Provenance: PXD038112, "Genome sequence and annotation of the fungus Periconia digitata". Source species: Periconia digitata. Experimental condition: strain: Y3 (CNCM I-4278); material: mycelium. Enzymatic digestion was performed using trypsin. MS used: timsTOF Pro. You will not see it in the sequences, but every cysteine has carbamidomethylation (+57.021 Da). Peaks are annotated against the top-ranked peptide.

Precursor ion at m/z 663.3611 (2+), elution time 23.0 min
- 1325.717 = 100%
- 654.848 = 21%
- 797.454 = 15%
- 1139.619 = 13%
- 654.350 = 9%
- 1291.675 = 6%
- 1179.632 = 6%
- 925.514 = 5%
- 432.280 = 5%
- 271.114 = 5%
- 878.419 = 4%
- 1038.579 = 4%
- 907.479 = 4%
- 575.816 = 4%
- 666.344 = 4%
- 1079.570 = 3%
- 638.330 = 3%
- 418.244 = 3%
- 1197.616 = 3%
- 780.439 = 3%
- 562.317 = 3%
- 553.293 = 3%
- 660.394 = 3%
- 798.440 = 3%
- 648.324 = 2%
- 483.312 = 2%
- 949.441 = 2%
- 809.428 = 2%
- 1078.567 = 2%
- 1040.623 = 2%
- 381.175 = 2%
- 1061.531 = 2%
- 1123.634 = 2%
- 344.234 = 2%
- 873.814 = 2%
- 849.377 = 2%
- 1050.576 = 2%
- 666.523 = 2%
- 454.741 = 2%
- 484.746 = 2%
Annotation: {"432.280": "y4+", "660.394": "y6+", "797.454": "y7+", "925.514": "y8+", "1038.579": "y9+", "666.344": "b5+", "1078.567": "b9+", "1179.632": "b10+", "780.439": "y7-NH3+", "454.741": "y8-NH3++", "648.324": "b5-H2O+", "1061.531": "b9-NH3+", "1050.576": "a9+", "654.350": "p-H2O++", "654.848": "p-NH3++", "1325.717": "p+"}
Sequences that fit:
1. WTLQHVEAITK (firm, 99%)
Mods: none | Monoisotopic mass: 1324.7139 Da | Error: -4.7 ppm | Explained intensity: 70% | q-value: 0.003 | From protein: Carboxylic ester hydrolase (PDIGIT_LOCUS9791, A0A9W4UKR8) | Residues: 415-425 | Species: Periconia digitata | Precursor neutral mass: 1324.708 Da | Cleavage: one end was not made by the enzyme | Residues the ladder does not order: W1-T2, V6-E7, A8-I9